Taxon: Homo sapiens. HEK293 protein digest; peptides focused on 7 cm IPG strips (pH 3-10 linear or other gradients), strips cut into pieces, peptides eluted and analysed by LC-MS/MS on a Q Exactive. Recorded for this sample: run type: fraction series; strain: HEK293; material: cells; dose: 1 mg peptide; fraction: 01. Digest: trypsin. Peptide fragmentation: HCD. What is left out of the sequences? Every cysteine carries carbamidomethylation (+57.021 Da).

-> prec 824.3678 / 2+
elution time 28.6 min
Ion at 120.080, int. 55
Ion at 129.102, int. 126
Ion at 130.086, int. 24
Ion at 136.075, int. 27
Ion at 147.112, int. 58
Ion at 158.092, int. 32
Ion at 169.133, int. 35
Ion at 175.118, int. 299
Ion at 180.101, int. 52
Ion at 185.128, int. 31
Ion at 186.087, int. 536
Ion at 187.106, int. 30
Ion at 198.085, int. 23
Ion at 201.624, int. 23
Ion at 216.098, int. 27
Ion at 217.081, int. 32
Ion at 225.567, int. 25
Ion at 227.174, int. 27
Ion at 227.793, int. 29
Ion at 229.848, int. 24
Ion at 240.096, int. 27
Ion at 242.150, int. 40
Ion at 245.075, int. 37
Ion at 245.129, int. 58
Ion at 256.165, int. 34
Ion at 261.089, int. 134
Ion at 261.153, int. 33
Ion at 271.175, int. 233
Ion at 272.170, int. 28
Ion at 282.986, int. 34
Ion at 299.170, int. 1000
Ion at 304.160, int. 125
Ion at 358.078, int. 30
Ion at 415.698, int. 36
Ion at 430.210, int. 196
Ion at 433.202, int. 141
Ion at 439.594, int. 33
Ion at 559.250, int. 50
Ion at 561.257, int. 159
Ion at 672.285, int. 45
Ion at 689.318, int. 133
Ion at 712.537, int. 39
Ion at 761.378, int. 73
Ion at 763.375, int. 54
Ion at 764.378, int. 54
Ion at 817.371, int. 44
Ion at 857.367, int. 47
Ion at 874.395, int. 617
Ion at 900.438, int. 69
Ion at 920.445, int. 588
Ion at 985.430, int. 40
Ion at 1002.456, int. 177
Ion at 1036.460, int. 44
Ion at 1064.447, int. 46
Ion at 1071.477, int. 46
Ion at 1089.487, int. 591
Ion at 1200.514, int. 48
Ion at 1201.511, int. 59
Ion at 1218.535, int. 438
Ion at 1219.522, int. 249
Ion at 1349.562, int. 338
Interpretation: [Carbamyl]-AALMESQGQQQEER, 99%
Intensity explained: 73%
Bond coverage: 12 of 13
From protein: Nuclear mitotic apparatus protein 1 (NUMA1, Q14980)
Protein positions: 986-999
Taxon: Homo sapiens
Measured neutral mass: 1646.721 Da
Matched peaks: b3 = 299.170 | y7 = 874.395 | y9 = 1089.487 | b2 = 186.087 | y10 = 1218.535 | y11 = 1349.562 | y1 = 175.118 | a3 = 271.175 | b4 = 430.210 | y8 = 1002.456 | y4 = 561.257 | y3 = 433.202 | int ME = 261.089 | y5 = 689.318 | y2 = 304.160 | y10-NH3 = 1201.511 | int LM = 245.129 | b5 = 559.250 | y10-H2O = 1200.514 | y7-NH3 = 857.367 | y9-H2O = 1071.477 | y5-NH3 = 672.285 | y6 = 817.371 | y8-NH3 = 985.430 | int ES = 217.081 | a2 = 158.092 | int AL = 185.128 | int SQ = 216.098 | int SQ-H2O = 198.085